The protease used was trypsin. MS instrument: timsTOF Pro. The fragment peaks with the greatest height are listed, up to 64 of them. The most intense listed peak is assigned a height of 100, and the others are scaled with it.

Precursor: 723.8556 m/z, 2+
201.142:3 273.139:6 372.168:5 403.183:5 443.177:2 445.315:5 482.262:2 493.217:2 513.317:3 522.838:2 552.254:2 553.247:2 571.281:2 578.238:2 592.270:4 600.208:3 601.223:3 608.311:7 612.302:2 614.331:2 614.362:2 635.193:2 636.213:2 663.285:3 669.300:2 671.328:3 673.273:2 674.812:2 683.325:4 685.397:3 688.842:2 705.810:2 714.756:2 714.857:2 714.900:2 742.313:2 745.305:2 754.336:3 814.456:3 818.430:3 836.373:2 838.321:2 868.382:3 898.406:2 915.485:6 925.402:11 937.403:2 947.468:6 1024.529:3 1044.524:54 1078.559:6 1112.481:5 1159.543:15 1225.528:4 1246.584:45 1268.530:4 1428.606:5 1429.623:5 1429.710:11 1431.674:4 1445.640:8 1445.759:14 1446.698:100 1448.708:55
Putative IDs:
* SISDPEDEEGIKK [99%]
Calculated mass: 1445.6886 Da
Mass error: +5.6 ppm
Explained intensity: 50%
Neutral mass: 1445.697 Da
Termini: one end was not made by the enzyme
Order taken from the database: S1-I2, D7-E9, G10-K13
Identified fragments: 403.183 [b4]; 445.315 [y4]; 671.328 [y12-H2O++]; 685.397 [y6-H2O]; 818.430 [y7]; 947.468 [y8]; 1044.524 [y9]; 1159.543 [y10]; 1246.584 [y11]; 1446.698 [prec]